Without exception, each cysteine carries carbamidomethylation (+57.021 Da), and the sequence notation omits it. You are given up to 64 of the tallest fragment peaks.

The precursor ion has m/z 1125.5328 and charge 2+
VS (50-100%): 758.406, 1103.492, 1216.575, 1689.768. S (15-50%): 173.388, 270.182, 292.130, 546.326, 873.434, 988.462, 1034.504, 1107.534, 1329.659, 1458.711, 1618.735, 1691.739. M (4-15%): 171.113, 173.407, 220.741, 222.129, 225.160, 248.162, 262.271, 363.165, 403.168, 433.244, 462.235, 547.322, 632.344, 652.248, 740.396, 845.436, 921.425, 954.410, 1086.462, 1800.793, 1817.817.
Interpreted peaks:
- 248.162: y2+
- 546.326: y5+
- 758.406: y7+
- 873.434: y8+
- 988.462: y9+
- 1103.492: y10+
- 1216.575: y11+
- 1329.659: y12+
- 1458.711: y13+
- 1618.735: y14+
- 1689.768: y15+
- 1817.817: y16+
- 171.113: b2+
- 270.182: b3+
- 433.244: b4+
- 632.344: b6+
- 921.425: b8+
- 1034.504: b9+
- 740.396: y7-H2O+
- 1086.462: y10-NH3+
- 1800.793: y16-NH3+
- 292.130: internal YQ
- 363.165: internal YQA
- 403.168: internal CQ(+0.98)L
- 462.235: internal VYQA
Best match: GLVYQACQ(+0.98)LIDDDPDGQLTK (high, 99%)
Elemental formula: C96H152N24O36S
Precursor error: -0.5 ppm
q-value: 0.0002
Protein's organism: Ferrimicrobium acidiphilum

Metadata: Sampled organism(s): Ferrimicrobium acidiphilum DSM 19497. Proteolytic enzyme: trypsin. Fragmentation: HCD; instrument: Orbitrap Fusion.